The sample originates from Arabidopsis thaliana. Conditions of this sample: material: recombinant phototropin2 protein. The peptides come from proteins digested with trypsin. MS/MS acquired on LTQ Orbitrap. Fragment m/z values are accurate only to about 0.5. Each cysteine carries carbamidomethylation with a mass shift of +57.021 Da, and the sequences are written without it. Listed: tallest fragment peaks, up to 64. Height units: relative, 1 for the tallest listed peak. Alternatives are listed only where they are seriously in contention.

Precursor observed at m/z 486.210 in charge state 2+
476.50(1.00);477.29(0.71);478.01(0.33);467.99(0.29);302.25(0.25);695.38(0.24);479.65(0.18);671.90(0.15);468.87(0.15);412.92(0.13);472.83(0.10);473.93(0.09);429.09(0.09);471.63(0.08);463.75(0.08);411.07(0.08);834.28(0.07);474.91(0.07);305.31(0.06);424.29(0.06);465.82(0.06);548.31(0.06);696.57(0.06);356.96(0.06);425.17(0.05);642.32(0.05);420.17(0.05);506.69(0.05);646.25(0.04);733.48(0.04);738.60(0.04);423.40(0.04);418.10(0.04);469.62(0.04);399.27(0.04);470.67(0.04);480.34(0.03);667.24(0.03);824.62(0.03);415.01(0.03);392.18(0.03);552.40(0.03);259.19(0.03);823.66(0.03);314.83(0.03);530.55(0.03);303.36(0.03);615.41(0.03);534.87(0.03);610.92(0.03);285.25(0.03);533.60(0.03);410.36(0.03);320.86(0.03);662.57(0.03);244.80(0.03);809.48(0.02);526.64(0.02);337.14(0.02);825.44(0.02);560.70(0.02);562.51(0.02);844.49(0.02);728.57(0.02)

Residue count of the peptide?
Residue count: 8.

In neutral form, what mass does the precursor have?
970.405 Da, the result of (m/z minus 1.00728) times 2.

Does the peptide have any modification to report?
The answer is yes: oxidation on M1.

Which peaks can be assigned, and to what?
y6 695.38
y7^2 412.92
y3 305.31
b3 424.29
y5 548.31
y6 iso1 696.57
b5 667.24
b4 552.40
b2-H2O 259.19

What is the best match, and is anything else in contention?
M(ox)EFQDSAK
Match probability: 99%

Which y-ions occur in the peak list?
y3, y5, y6 and y7.

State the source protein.
Phototropin-2 (PHOT2, P93025), residues 58 to 65 (other genes whose proteins hold it: 1).

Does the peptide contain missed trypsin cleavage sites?
Zero.

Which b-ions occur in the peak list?
b3, b4 and b5.